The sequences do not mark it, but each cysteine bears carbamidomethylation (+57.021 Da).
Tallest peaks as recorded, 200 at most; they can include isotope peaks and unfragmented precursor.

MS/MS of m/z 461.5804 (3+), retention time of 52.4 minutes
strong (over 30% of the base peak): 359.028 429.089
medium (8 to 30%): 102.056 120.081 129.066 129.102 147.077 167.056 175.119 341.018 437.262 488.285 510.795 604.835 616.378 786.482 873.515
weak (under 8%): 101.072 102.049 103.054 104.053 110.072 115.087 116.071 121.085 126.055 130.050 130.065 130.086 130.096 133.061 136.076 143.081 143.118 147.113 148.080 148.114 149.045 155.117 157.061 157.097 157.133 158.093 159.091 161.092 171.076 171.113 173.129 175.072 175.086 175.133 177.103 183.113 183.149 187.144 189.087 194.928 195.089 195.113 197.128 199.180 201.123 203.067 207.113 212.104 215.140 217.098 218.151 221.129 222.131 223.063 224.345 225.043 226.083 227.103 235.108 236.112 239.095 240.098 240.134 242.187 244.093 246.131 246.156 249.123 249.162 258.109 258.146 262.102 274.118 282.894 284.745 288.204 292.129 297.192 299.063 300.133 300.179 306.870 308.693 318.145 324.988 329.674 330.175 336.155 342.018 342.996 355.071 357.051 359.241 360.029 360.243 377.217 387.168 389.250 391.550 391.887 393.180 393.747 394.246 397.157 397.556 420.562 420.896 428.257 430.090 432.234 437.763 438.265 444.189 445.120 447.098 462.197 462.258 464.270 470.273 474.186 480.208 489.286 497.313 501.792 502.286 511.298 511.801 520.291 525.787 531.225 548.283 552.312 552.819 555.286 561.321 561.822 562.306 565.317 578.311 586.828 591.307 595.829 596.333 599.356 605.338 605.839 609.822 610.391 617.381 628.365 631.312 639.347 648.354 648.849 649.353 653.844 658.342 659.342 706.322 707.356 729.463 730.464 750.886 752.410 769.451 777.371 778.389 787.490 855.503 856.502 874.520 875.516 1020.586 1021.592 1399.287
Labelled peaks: 175.119 is y1, 246.156 is y2, 359.241 is y3, 488.285 is y4, 616.378 is y5, 308.693 is y5++, 729.463 is y6, 786.482 is y7, 393.747 is y7++, 873.515 is y8, 437.262 is y8++, 1020.586 is y9, 510.795 is y9++, 561.321 is y10++, 604.835 is y11++, 648.354 is y12++, 175.072 is b2, 262.102 is b3, 158.093 is y1-NH3, 470.273 is y4-H2O, 599.356 is y5-NH3, 300.179 is y5-NH3++, 769.451 is y7-NH3, 855.503 is y8-H2O, 428.257 is y8-H2O++, 501.792 is y9-H2O++, 502.286 is y9-NH3++, 552.312 is y10-H2O++, 595.829 is y11-H2O++, 639.347 is y12-H2O++, 157.061 is b2-H2O, 244.093 is b3-H2O, 147.077 is a2, 240.134 is int SGI-H2O, 258.146 is int SGI, 274.118 is int FSG-H2O, 292.129 is int FSG, 318.145 is int STF-H2O, 336.155 is int STF, 393.180 is int TFSG, 102.056 is immonium E, 120.081 is immonium F, 121.085 is immonium F 13C, 148.080 is a2 13C, 360.243 is y3 13C, 394.246 is y7++ 13C, 437.763 is y8++ 13C, 438.265 is y8++ 13C2, 489.286 is y4 13C, 511.298 is y9++ 13C, 511.801 is y9++ 13C2, 561.822 is y10++ 13C, 596.333 is y11-H2O++ 13C, 605.338 is y11++ 13C, 605.839 is y11++ 13C2, 617.381 is y5 13C, 730.464 is y6 13C, 787.490 is y7 13C, 874.520 is y8 13C, 875.516 is y8 13C2, 1021.592 is y9 13C
ID: SSSTFSGIKELAR, probability 99%
Modifications: none
Molecular formula: C59H99N17O21
Precursor error: -0.6 ppm
Matched intensity: 45%
Bond coverage: 12 of 12
Taxon: Homo sapiens
Stretches of unproven order: none

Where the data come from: Sample species: Homo sapiens. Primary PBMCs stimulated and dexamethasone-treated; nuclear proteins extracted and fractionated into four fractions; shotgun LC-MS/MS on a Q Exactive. Recorded for this sample: material: peripheral blood mononuclear cells; treatment: inflammatory stimulation plus dexamethasone; extract: nuclear proteins; method: Q Exactive LC-MS/MS. The enzyme used for digestion was trypsin. Peptide fragmentation: HCD.